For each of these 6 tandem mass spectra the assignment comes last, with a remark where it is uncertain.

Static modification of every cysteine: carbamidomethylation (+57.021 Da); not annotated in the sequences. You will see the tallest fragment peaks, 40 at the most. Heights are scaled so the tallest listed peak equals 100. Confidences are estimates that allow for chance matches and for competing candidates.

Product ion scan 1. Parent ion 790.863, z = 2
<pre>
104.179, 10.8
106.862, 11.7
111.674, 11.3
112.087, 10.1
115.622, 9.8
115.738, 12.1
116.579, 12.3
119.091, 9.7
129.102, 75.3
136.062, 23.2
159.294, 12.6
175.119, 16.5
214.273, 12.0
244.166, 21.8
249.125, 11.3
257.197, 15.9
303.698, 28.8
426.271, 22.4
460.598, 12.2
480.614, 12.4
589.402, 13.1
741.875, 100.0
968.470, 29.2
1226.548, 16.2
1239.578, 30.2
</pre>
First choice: none found

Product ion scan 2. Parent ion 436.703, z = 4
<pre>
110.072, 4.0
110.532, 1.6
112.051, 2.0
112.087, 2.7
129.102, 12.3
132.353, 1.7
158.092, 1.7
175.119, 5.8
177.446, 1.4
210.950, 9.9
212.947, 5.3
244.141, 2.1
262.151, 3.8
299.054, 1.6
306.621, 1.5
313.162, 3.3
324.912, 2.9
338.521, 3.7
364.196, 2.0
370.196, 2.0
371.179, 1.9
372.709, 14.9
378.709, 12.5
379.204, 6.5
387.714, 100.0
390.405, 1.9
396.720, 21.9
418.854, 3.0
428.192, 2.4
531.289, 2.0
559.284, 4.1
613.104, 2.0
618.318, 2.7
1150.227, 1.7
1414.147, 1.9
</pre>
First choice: none found

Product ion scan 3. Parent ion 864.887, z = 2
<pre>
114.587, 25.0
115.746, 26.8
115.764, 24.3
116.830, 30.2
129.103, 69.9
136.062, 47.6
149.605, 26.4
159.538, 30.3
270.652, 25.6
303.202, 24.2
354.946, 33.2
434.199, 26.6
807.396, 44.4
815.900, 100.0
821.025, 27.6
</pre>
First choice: no peptide assigned

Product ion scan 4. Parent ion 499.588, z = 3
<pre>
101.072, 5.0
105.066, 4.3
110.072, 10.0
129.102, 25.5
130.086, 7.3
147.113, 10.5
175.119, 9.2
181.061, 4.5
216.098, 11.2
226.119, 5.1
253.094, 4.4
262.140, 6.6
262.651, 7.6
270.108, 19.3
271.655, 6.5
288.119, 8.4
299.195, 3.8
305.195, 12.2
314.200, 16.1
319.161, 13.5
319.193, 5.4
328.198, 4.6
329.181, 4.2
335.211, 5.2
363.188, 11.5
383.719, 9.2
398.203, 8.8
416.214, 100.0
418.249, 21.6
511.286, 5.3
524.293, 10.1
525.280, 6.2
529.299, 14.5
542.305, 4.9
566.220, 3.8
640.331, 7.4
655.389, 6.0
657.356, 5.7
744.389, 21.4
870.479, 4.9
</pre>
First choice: KRSS(ph)TLSQLPGDK
Estimated confidence: low, 40%
Other contenders: KRSST(ph)LSQLPGDK, very low, 30%; KRS(ph)STLSQLPGDK, very low, 30%
Ion assignments, assuming the first:
  147.113 y(1)
  262.140 y(2)
  319.161 y(3)
  416.214 y(4)
  529.299 y(5)
  657.356 y(6)
  329.181 y(6)(2+)
  744.389 y(7)
  129.102 y(1)-H2O
  130.086 y(1)-NH3
  398.203 y(4)-H2O
  511.286 y(5)-H2O
  640.331 y(6)-NH3
  542.305 b(5)-H3PO4
  271.655 b(5)-H3PO4(2+)
  655.389 b(6)-H3PO4
  328.198 b(6)-H3PO4(2+)
  870.479 b(8)-H3PO4
  216.098 int(SQ)
  270.108 int(PGD)
  101.072 immonium Q

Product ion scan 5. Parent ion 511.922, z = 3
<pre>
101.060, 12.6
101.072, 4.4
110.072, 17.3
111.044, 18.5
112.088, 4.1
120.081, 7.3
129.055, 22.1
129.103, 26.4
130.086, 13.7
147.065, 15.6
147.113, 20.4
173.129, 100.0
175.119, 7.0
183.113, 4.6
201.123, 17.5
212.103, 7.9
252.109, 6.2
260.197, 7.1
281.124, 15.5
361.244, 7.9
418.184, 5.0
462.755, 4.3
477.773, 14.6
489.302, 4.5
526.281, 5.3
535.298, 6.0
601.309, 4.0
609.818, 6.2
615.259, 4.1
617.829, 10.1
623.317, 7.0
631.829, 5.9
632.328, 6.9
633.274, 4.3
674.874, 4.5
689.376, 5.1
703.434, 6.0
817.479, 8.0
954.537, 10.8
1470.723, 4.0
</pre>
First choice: none found

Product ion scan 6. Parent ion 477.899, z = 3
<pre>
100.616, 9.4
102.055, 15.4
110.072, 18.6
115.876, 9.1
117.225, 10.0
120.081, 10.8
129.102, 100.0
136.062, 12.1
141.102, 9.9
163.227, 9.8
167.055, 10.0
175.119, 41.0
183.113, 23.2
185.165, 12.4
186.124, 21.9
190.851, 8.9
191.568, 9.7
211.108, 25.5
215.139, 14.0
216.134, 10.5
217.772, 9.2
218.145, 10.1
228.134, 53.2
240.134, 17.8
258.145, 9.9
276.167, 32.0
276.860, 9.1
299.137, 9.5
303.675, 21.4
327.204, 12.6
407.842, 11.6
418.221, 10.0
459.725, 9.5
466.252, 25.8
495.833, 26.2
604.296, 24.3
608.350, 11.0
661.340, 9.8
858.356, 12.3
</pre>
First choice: none found

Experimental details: The origin of the sample is Homo sapiens. The study examines the signalling pathways downstream of the mammalian 3' end processing factor CFIm. Human cell lines with siRNA knockdown or stable overexpression of CFIm25 (NUDT21) or CFIm68 (CPSF6) were profiled by multi-omics, including TMT-labelled proteome and phosphoproteome analysis. These runs are phosphopeptide-enriched TMT pools that each combine several conditions. Measurements were performed with Q Exactive HF as the instrument.